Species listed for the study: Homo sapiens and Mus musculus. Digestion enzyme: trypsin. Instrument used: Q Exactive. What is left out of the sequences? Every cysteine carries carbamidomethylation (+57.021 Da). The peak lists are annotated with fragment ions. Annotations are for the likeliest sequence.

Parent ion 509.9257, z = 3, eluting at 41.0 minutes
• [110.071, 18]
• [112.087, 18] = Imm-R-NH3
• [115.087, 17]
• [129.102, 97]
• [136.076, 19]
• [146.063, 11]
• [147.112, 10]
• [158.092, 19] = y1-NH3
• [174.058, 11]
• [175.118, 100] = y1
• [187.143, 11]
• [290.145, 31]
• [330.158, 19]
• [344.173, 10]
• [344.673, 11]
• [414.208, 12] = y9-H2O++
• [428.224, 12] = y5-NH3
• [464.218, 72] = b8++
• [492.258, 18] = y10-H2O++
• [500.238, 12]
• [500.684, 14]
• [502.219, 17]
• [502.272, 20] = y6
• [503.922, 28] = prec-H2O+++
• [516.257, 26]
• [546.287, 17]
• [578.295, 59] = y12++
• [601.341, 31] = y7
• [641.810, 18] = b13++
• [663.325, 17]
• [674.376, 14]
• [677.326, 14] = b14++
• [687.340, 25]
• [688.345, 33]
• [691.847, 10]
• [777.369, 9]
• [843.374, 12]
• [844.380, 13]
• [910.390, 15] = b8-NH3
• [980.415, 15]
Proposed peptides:
1. [Acetyl]-SSRPGREDVGAAGAR (90%)
Mods: acetylation on the N-terminus
Elemental formula: C60H102N24O23
Mass error: +0.2 ppm
Cleavages seen: 5 of 14
Protein match: Retinitis pigmentosa 9 protein (RP9, Q8TA86)
Species: Homo sapiens
Neutral mass: 1526.755 Da
Residues whose order the peaks leave open: S1-R3, P4-D8, G10-G13